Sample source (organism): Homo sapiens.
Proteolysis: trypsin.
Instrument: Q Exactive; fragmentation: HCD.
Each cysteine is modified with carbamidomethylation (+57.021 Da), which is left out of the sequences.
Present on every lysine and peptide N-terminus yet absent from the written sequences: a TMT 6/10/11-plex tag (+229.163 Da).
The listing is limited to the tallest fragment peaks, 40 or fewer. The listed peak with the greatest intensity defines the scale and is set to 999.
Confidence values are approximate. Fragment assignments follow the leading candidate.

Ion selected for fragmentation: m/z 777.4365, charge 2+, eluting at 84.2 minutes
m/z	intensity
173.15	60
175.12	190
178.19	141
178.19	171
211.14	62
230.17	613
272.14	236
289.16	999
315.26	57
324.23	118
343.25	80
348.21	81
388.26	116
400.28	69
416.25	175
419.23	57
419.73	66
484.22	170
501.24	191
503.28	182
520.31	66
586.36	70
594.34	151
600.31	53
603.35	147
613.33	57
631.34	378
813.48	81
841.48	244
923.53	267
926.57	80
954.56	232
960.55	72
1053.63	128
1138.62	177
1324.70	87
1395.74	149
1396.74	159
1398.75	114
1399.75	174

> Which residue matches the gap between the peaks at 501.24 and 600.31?
For a gap of 99.07, the match is valine (V), with residue mass 99.07.

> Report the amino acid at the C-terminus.
R, arginine.

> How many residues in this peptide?
11 amino acid residues.

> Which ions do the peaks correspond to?
175.12 -> y1 +R | 289.16 -> y2 +N | 501.24 -> y4 +PD | 600.31 -> y5 +V | 923.53 -> y8 +PLL | 1138.62 -> y10 +SQ | 416.25 -> b1 +W | 503.28 -> b2 +S | 631.34 -> b3 +Q | 841.48 -> b5 +PL | 954.56 -> b6 +L | 1053.63 -> b7 +V | 272.14 -> y2-NH3 | 484.22 -> y4-NH3 | 613.33 -> b3-H2O | 388.26 -> a1 | 603.35 -> a3 | 813.48 -> a5 | 926.57 -> a6 | 211.14 -> internal-PL | 324.23 -> internal-PLL | 230.17 -> intact tag

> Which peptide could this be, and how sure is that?
WSQPLLVPDNR [99%]

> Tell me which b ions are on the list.
b1, b2, b3, b5, b6 and b7.

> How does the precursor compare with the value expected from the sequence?
The calculated m/z equals 777.4355; accordingly, the error equals +1.3 ppm.

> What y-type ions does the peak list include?
y1, y2, y4, y5, y8 and y10.